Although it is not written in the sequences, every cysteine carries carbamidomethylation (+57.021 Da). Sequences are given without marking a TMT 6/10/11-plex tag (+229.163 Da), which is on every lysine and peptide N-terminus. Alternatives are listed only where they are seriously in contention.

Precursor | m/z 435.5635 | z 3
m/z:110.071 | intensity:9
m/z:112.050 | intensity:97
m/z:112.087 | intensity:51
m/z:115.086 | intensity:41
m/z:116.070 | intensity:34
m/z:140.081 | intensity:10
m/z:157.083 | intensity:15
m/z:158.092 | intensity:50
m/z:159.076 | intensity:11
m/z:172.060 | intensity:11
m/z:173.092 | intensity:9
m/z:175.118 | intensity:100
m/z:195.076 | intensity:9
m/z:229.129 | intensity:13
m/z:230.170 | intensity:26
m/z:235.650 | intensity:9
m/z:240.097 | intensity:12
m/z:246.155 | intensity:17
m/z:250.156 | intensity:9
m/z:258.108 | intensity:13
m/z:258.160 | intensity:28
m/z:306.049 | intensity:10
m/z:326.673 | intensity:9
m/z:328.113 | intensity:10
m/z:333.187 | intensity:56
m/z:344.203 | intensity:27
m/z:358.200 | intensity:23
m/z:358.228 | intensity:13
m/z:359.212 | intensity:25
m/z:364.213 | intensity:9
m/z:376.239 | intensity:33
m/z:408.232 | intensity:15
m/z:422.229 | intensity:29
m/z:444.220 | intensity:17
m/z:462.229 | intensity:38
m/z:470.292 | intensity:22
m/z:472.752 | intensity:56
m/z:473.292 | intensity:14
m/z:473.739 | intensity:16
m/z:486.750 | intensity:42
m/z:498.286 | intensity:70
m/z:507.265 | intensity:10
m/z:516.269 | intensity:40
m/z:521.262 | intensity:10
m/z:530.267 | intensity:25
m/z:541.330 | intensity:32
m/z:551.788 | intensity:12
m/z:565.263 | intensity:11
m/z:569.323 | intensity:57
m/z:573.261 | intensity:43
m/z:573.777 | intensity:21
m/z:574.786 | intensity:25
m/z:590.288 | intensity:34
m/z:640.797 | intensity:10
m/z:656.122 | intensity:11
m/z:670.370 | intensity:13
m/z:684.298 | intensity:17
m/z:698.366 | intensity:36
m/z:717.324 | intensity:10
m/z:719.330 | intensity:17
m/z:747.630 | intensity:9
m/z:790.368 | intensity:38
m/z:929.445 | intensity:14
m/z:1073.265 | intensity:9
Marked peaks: 175.118: y1 +R, 246.155: y2 +A, 333.187: y3 +S, 462.229: y4 +E, 590.288: y5 +Q, 719.330: y6 +E, 790.368: y7 +A, 473.739: y8++ +R, 359.212: b1 +E, 258.160: b2++ +R, 358.200: b4++ +AE, 422.229: b5++ +Q, 486.750: b6++ +E, 530.267: b7++ +S, 158.092: y1-NH3, 229.129: y2-NH3, 444.220: y4-H2O, 573.261: y5-NH3, 929.445: y8-NH3, 498.286: b2-NH3, 569.323: b3-NH3, 698.366: b4-NH3, 521.262: b7-H2O++, 159.076: SA internal, 240.097: EQ-H2O internal, 258.108: EQ internal, 112.087: imm. R-NH3, 230.170: tag ion
Leading candidate: ERAEQESAR (0.99)
Molecular formula: C49[13C]4H90N17[15N]O20 | Precursor error: +0.3 ppm | Intensity explained: 57% | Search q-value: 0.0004 | Source protein: Plectin (PLEC, Q15149) | Residues: 2163-2171 | Organism: Homo sapiens | Neutral mass: 1303.669 Da

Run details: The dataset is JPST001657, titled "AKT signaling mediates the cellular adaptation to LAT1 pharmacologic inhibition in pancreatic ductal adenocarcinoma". Material from Homo sapiens was analysed. Experimental condition: strain: MIA PaCa-2; material: cells. The enzyme used for digestion was trypsin. Instrument for these spectra: Q Exactive.